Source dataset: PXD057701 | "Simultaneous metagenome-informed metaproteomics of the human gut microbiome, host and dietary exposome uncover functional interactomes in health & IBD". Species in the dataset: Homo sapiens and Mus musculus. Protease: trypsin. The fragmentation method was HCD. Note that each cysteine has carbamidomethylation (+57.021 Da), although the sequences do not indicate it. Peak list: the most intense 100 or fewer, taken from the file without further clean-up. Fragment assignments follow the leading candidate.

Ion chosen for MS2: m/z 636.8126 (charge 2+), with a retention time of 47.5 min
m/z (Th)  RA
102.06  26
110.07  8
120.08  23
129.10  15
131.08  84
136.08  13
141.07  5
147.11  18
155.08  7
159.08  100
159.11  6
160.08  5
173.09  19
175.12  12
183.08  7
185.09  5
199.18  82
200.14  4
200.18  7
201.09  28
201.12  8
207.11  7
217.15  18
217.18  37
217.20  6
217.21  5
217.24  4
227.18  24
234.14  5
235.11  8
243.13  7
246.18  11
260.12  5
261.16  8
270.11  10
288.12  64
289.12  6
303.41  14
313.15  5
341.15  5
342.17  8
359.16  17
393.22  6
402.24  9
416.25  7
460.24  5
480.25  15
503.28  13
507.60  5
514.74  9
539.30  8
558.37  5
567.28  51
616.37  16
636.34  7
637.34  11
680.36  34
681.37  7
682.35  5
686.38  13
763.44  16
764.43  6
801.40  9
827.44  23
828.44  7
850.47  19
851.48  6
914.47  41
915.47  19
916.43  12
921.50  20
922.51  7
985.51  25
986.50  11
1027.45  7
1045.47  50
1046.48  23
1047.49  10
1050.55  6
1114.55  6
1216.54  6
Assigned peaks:
y1 +K: 147.11
y2 +V: 246.18
y3 +M(+15.99): 393.22
y4 +S: 480.25
y5 +S: 567.28
y6 +L: 680.36
y7 +F: 827.44
y8 +S: 914.47
y9 +A: 985.51
y10 +E: 1114.55
b2 +SA: 159.08
b3 +E: 288.12
b4 +A: 359.16
b10: 1027.45
y1-H2O: 129.10
y4-CH4SO: 416.25
y5-CH4SO: 503.28
y6-CH4SO: 616.37
y7-CH4SO: 763.44
y8-CH4SO: 850.47
y9-CH4SO: 921.50
y10-CH4SO: 1050.55
b2-H2O: 141.07
b3-H2O: 270.11
b4-H2O: 341.15
a2: 131.08
a3: 260.12
internal AE-CO: 173.09
internal AE-H2O: 183.08
internal AE: 201.09
internal LS: 201.12
internal SF-CO: 207.11
internal SF: 235.11
E immonium: 102.06
F immonium: 120.08
b2 iso1: 160.08
b3 iso1: 289.12
y6 iso1: 681.37
y7 iso1: 828.44
y8 iso1: 915.47
y9-CH4SO iso1: 922.51
y9 iso1: 986.50
Leading candidate: SAEASFLSSM(+15.99)VK
Match confidence: 99%
Elemental formula: C54H89N13O20S
Calculated mass: 1271.6068 Da
Explained intensity: 63%
Bond coverage: 10 of 11
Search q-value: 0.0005
Source protein: Regenerating islet-derived protein 3-beta (Reg3b, P35230)
Species: Mus musculus
Peptide ends: one end was not made by the enzyme
Order not fixed by the main ion series: S1-A2